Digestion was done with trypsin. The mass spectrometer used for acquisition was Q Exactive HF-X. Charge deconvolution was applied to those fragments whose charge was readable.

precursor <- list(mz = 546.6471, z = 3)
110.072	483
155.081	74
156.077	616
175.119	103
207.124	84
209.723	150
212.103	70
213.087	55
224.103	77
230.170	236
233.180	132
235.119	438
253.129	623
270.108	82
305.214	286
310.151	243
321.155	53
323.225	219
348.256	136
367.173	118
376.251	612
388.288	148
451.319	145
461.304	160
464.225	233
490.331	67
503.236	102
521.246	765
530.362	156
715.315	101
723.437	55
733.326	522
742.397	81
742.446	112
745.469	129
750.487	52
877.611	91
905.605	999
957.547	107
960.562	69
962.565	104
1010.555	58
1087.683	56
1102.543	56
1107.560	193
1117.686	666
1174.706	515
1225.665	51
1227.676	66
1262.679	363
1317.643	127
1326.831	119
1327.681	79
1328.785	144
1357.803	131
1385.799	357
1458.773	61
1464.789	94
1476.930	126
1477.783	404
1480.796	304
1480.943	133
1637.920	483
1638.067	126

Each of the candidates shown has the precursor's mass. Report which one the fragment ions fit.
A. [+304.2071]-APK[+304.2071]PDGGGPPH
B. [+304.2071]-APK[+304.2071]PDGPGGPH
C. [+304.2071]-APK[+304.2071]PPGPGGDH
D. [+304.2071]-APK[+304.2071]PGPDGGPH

Choose B, [+304.2071]-APK[+304.2071]PDGPGGPH.

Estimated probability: 0.99
Assignments:
imm H 110.072
int GP 155.081
y1 156.077
int GPG 212.103
int PD 213.087
y2-18 235.119
y2 253.129
int PDG 270.108
tag ion 305.214
y3 310.151
a1 348.256
y4 367.173
b1 376.251
y5 464.225
y6 521.246
int PK[+304.2071] 530.362
y8-18 715.315
y8 733.326
int PK[+304.2071]PD 742.446
a3 877.611
b3 905.605
b5 1117.686
b6 1174.706
y10 1262.679
b8 1328.785
a9 1357.803
b9 1385.799
prec 1637.920